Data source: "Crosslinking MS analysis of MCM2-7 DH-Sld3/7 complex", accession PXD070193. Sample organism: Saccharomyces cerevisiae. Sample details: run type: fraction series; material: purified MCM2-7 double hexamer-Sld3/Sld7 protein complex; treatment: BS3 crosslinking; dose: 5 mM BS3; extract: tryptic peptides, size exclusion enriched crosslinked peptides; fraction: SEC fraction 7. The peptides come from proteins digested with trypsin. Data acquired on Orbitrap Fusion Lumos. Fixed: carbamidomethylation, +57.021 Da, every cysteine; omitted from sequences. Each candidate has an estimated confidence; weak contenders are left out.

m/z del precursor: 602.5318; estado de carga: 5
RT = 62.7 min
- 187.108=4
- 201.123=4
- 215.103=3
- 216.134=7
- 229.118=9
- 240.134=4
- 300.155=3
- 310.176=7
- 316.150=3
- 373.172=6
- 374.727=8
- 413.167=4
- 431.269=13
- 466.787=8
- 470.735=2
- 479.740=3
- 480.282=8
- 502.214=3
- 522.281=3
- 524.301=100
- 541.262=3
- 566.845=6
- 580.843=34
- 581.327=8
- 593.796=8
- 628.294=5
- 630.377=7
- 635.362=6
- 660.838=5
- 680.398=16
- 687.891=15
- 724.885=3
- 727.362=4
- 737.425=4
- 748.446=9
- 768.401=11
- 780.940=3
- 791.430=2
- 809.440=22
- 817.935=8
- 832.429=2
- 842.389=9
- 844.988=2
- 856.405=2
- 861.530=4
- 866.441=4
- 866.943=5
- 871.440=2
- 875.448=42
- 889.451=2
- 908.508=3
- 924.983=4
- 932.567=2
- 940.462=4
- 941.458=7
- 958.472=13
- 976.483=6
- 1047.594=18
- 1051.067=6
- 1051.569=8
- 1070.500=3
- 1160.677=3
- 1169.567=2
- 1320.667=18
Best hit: HREVILLADLVDVSKPGEEVEVTGIYK
Estimated probability: 99%
Lower-ranked matches: nothing close
Modifications: none; Calculated mass: 3007.6230 Da; Precursor error: -0.1 ppm; Bond coverage: 18 of 26; Protein match: DNA replication licensing factor MCM2 (MCM2, P29469); Position in protein: 405-431; Observed mass: 3007.623 Da; Residues the ladder does not order: H1-V4, P16-E19, G24-I25, Y26-K27
Ions assigned: internal VS 187.11 | internal VT 201.12 | internal VD 215.10 | internal SK 216.13 | internal EV 229.12 | internal LAD 300.16 | y2+ 310.18 | b6++ 374.73 | internal PGEE 413.17 | b7++ 431.27 | b8++ 466.79 | y4+ 480.28 | b4+ 522.28 | b9++ 524.30 | b10++ 580.84 | y5+ 581.33 | b11++ 630.38 | b5+ 635.36 | y12++ 660.84 | y6+ 680.40 | b12++ 687.89 | y13++ 724.89 | b13++ 737.43 | b6+ 748.45 | y14++ 768.40 | b14++ 780.94 | y7-H2O+ 791.43 | y7+ 809.44 | y15++ 817.94 | b15++ 844.99 | b7+ 861.53 | y16-H2O++ 866.44 | y16-NH3++ 866.94 | y16++ 875.45 | y8+ 908.51 | y17++ 924.98 | b8+ 932.57 | b9+ 1047.59 | b19++ 1051.07 | b19++ isotope 1051.57 | b10+ 1160.68 | y12+ 1320.67